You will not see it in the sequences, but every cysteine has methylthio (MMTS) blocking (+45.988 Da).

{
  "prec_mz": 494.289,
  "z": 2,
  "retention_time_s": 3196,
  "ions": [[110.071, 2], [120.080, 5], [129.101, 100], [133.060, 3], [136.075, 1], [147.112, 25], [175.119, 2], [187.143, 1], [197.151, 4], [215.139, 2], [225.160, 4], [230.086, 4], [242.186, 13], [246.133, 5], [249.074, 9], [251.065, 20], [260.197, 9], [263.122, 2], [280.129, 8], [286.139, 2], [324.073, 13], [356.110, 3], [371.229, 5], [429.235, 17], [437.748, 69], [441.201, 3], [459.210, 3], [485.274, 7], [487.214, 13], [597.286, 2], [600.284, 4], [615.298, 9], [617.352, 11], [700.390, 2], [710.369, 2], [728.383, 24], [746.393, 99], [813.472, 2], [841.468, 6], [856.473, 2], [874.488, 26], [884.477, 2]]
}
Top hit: LKEEDLIK
Confidence in the match: likely, 65%
Runners-up: IKEEDLIK [long shot, 30%]
Neutral mass: 986.563 Da
Interpreted peaks, taking the likeliest candidate:
* 129.101 = y(1)-H2O+
* 147.112 = y(1)+
* 225.160 = b(2)-NH3+
* 242.186 = b(2)+
* 260.197 = y(2)+
* 371.229 = b(3)+
* 429.235 = y(7)-NH3++
* 437.748 = y(7)++
* 597.286 = b(5)-H2O+
* 615.298 = b(5)+
* 617.352 = y(5)+
* 700.390 = a(6)+
* 710.369 = b(6)-H2O+
* 728.383 = b(6)+
* 746.393 = y(6)+
* 813.472 = a(7)+
* 841.468 = b(7)+
* 856.473 = y(7)-H2O+
* 874.488 = y(7)+

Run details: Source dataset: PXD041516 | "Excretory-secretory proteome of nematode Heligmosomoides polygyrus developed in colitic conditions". The analysed material came from Heligmosomoides polygyrus bakeri. L4 larvae collected 6 days post infection, cultured in vitro by sex; excretory-secretory proteins trypsin digested; LC-MS/MS on LTQ Orbitrap Elite (HCD); Mascot search against NCBInr Nematoda. The digest was prepared with trypsin. Mass spectrometer: LTQ Orbitrap Elite.